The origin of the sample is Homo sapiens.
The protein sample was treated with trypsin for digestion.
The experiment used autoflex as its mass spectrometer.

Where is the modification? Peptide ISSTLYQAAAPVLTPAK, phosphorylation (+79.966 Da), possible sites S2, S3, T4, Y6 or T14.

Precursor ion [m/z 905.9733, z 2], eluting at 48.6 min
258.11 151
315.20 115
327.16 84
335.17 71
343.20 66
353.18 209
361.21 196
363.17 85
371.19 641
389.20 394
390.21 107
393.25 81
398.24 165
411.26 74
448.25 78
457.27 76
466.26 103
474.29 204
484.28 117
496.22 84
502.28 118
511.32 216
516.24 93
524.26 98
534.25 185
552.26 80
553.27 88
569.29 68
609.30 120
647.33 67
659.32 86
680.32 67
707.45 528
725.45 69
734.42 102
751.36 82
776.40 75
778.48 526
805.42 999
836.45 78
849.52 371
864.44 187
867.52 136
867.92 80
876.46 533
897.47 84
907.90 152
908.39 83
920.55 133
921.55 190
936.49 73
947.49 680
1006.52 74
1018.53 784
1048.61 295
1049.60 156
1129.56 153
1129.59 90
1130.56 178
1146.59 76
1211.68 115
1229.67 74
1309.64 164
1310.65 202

There is a fit between y7 at 805.42, y9 at 947.49 and y10 at 1018.53 and T14, and none between y7 at 805.42, y9 at 947.49 and y10 at 1018.53 and Y6. Agreement with y7 at 805.42, y9 at 947.49 and y10 at 1018.53 is found for T14 but not for T4. y7 at 805.42, y9 at 947.49 and y10 at 1018.53 will fit T14 but will not fit S3. site: T14 | peptide: ISSTLYQAAAPVLT[+79.9663]PAK.

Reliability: very strong
What each peak is: 315.20 is y3, 361.21 is a4, 371.19 is b4-H2O, 389.20 is b4, 398.24 is y4-H3PO4, 474.29 is a5, 484.28 is b5-H2O, 496.22 is y4, 502.28 is b5, 511.32 is y5-H3PO4, 609.30 is y5, 647.33 is b6-H2O, 707.45 is y7-H3PO4, 778.48 is y8-H3PO4, 805.42 is y7, 836.45 is a8, 849.52 is y9-H3PO4, 864.44 is b8, 876.46 is y8, 920.55 is y10-H3PO4, 947.49 is y9, 1006.52 is b10, 1018.53 is y10, 1048.61 is y11-H3PO4, 1129.56 is y11-NH3, 1130.56 is y11-NH3 isotope, 1146.59 is y11, 1211.68 is y12-H3PO4, 1309.64 is y12, 1310.65 is y12 isotope